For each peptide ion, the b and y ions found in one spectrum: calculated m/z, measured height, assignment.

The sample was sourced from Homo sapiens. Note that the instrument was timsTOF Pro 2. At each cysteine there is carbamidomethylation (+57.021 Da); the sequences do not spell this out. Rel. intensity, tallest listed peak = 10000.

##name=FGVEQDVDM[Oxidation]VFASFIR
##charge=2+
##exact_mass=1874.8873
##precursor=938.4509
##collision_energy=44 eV
peak_mz	Height	annotation
304.166	10000	b3
433.208	6069	b4
522.303	7861	y4
561.267	5103	b5
593.341	6069	y5
676.294	6553	b6
740.409	3103	y6
775.362	5171	b7
839.477	4897	y7
890.389	4827	b8
1037.424	4482	b9
1101.540	7446	y9
1136.493	2207	b10
1200.608	2896	y10
1315.635	2275	y11
1443.694	2413	y12

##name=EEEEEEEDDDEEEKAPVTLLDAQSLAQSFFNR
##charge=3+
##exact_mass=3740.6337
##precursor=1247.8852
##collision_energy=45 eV
peak_mz	Height	annotation
388.135	4221	b3
583.299	3115	y4
646.220	7588	b5
670.331	9194	y5
748.878	4924	y13^2
798.389	3618	y6
869.426	3167	y7
904.305	4272	b7
982.510	2764	y8
1016.387	1005	b17^2
1069.542	4021	y9
1123.453	2362	b19^2
1179.995	10000	b20^2
1197.601	1256	y10
1249.386	5278	b10
1268.638	4473	y11
1419.675	5278	y25^2
1636.514	3567	b13

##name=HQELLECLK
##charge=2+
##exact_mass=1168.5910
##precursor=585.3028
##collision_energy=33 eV
peak_mz	Height	annotation
266.125	6265	b2
395.167	10000	b3
420.228	5918	y3
508.251	5688	b4
549.270	2874	y4
621.336	7529	b5
662.354	4080	y5
750.378	5288	b6
775.438	5288	y6
904.481	1494	y7
1023.493	3218	b8
1032.539	2815	y8

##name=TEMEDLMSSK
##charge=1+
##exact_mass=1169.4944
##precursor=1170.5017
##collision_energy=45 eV
peak_mz	Height	annotation
565.301	3533	y5
680.328	3992	y6
719.292	3806	b6
850.332	10000	b7
937.364	3669	b8

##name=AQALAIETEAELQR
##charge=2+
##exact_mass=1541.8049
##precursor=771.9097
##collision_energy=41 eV
peak_mz	Height	annotation
455.261	7388	b5
616.341	4902	y5
745.384	10000	y6
846.432	6538	y7
975.474	9282	y8
1088.558	5034	y9
1159.595	3269	y10
1343.717	5229	y12
1368.701	1569	b13

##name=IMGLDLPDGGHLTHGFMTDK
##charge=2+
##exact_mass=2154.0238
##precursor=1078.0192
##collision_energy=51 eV
peak_mz	Height	annotation
245.132	6543	b2
262.140	8271	y2
302.153	7520	b3
363.187	7368	y3
494.228	6016	y4
530.264	10000	b5
641.296	6992	y5
643.348	4211	b6
698.318	7671	y6
740.401	7144	b7
855.428	677	b8
936.424	3984	y8
1049.508	5938	y9
1106.530	1504	b11
1320.662	8945	b13
1512.690	5713	y14
1625.774	3232	y15

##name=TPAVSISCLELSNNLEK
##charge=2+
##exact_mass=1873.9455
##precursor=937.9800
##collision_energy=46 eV
peak_mz	Height	annotation
270.145	6611	b3
276.155	7090	y2
369.213	8491	b4
389.239	5786	y3
456.245	5786	b5
503.282	4897	y4
569.329	5718	b6
617.325	8252	y5
656.361	3459	b7
704.357	10000	y6
816.392	3081	b8
817.441	4658	y7
929.476	9453	b9
946.484	6372	y8
1058.519	308	b10
1059.568	2534	y9
1171.603	5137	b11
1219.599	5239	y10
1306.631	6060	y11
1419.715	2842	y12
1506.747	2123	y13
1599.805	2123	b15
1605.815	1781	y14
1676.852	1747	y15

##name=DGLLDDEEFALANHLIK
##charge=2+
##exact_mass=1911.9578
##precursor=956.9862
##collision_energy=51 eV
peak_mz	Height	annotation
286.140	8843	b3
510.340	5508	y4
514.251	7754	b5
624.383	7686	y5
695.420	5376	y6
808.504	8501	y7
879.541	4695	y8
1026.609	5918	y9
1155.652	4626	y10
1399.722	3469	y12
1540.691	10000	b14